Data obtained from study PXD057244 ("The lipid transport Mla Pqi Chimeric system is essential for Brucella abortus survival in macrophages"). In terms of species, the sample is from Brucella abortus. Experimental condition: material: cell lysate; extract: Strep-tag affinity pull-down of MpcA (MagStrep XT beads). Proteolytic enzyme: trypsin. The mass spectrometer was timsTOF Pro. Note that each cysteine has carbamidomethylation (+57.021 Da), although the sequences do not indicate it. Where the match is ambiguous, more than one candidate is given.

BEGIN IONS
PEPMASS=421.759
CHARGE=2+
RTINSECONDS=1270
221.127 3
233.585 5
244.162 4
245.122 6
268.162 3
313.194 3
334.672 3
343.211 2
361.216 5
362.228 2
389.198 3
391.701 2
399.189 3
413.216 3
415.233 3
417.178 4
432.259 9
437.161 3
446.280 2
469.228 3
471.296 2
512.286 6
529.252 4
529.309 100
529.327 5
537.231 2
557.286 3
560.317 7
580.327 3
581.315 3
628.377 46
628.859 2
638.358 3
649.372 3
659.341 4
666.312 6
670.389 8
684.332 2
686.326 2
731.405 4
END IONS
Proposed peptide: TIVPAVSR
Confidence: 99%
Modifications: none | Share of listed intensity explained: 63% | Protein's organism: Brucella abortus | Neutral mass: 841.503 Da | Stretches of unproven order: T1-I2, V6-R8
Annotated peaks:
361.216  y(3)
432.259  y(4)
529.309  y(5)
628.377  y(6)
245.122  y(2)-NH3
343.211  y(3)-H2O
415.233  y(4)-NH3
512.286  y(5)-NH3
362.228  y(7)-H2O++